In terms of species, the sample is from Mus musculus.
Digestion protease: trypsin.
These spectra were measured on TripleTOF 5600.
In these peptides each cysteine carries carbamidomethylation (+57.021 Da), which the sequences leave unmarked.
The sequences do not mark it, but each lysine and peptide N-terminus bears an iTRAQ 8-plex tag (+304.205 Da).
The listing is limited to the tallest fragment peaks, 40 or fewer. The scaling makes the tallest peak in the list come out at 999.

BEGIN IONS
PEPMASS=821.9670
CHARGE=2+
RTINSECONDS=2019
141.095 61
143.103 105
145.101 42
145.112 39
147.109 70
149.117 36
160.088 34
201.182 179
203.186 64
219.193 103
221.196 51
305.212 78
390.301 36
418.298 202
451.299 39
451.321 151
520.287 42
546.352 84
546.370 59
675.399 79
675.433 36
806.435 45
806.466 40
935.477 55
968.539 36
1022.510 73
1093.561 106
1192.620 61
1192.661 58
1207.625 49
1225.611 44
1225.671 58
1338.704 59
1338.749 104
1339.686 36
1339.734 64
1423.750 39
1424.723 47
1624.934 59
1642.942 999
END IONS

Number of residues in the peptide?
The peptide has 9 residues.

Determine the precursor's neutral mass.
Using (m/z − 1.00728) × 2, the mass is 1641.919 Da.

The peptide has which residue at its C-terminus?
Lysine, written K.

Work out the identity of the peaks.
451.321 y1, 968.539 y6, 418.298 b1, 546.352 b2, 675.399 b3, 806.435 b4, 935.477 b5, 1022.510 b6, 1093.561 b7, 1192.620 b8, 1207.625 y8-H2O, 390.301 a1, 305.212 intact tag

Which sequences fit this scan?
  LQEMESAVK | 99%

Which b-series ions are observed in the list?
b1, b2, b3, b4, b5, b6, b7 and b8.